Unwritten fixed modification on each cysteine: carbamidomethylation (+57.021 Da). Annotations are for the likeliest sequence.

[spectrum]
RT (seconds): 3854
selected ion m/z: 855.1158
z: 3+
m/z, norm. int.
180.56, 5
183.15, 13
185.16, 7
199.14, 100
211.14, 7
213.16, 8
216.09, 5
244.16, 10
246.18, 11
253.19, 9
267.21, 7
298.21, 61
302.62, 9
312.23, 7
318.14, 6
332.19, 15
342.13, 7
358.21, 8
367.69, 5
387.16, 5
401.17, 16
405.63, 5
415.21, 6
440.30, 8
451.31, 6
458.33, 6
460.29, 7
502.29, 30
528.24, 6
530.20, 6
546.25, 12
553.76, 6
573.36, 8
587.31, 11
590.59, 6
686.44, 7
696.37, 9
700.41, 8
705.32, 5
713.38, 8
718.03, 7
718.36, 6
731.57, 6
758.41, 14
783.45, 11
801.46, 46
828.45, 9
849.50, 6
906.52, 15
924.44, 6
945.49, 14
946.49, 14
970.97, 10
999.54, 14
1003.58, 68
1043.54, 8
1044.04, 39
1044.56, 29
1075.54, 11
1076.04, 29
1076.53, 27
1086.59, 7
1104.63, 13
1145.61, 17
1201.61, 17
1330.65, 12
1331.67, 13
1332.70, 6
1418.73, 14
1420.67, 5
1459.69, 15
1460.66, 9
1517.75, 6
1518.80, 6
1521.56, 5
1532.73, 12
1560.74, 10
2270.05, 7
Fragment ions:
1003.58 y9+
801.46 b7+
502.29 y9++
1201.61 b11+
401.17 int. PTSD
1459.69 b13+
906.52 y8+
999.54 b9+
1104.63 y10+
546.25 int. PGYID
1330.65 b12+
246.18 y2+
783.45 b7-H2O+
1560.74 b14+
440.30 b4+
573.36 y5+
700.41 b6+
1086.59 b10+
686.44 y6+
318.14 int. PGY
849.50 y7+
458.33 y4+
530.20 int. PTSDE
Candidates, best first:
  AVIRPYTPTSDEETPGYIDLVVK (99%)
Calculated mass: 2562.3217 Da
Cleavages seen: 15 of 22
Protein's organism: Aspergillus brasiliensis
Observed mass: 2562.326 Da
Stretches of unproven order: A1-R4, P5-Y6, P8-T9, L20-V21, V22-K23

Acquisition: This one is from Aspergillus brasiliensis CBS 101740. Sample conditions: strain: CBS 101740; material: conidia; treatment: pulsed light; dose: 1.24 J/cm2. Digestion: trypsin. Spectra were acquired on Q Exactive HF.